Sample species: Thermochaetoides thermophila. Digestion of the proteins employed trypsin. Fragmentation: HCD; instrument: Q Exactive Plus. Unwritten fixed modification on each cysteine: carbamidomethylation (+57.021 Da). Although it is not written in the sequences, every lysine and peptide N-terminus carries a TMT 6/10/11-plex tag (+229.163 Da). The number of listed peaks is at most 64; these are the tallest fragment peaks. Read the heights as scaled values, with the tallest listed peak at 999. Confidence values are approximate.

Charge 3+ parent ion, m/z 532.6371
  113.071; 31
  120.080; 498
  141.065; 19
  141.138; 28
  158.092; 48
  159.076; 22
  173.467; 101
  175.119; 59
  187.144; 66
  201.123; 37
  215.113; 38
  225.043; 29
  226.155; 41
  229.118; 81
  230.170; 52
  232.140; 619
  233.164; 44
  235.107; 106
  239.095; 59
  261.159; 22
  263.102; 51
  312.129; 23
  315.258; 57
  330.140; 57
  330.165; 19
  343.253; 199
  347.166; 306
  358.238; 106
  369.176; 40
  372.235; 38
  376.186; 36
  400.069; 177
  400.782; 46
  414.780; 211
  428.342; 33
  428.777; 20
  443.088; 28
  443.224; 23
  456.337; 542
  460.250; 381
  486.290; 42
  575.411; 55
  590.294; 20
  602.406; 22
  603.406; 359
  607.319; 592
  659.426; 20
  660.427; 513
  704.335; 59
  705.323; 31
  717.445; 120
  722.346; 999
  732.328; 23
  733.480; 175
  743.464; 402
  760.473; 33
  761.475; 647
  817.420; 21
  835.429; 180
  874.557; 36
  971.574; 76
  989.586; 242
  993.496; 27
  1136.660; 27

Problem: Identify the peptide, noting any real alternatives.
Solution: LLFGTLDFLDGR, probability 0.99

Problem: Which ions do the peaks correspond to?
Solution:
| m/z | ion |
|---|---|
| 120.080 | immonium F |
| 141.065 | int(GT-18) |
| 158.092 | y1-17 |
| 159.076 | int(GT) |
| 175.119 | y1 |
| 201.123 | int(LD-28) |
| 215.113 | y2-17 |
| 229.118 | int(LD) |
| 230.170 | intact tag |
| 232.140 | y2 |
| 233.164 | int(LF-28) |
| 235.107 | int(DF-28) |
| 261.159 | int(LF) |
| 263.102 | int(DF) |
| 315.258 | a1 |
| 330.140 | y3-17 |
| 330.165 | int(TLD) |
| 343.253 | b1 |
| 347.166 | y3 |
| 376.186 | int(LDF) |
| 428.342 | a2 |
| 443.224 | y4-17 |
| 456.337 | b2 |
| 460.250 | y4 |
| 575.411 | a3 |
| 590.294 | y5-17 |
| 603.406 | b3 |
| 607.319 | y5 |
| 660.427 | b4 |
| 704.335 | y6-18 |
| 705.323 | y6-17 |
| 722.346 | y6 |
| 733.480 | a5 |
| 743.464 | b5-18 |
| 761.475 | b5 |
| 817.420 | y7-18 |
| 835.429 | y7 |
| 874.557 | b6 |
| 971.574 | b7-18 |
| 989.586 | b7 |
| 993.496 | y9 |
| 1136.660 | b8 |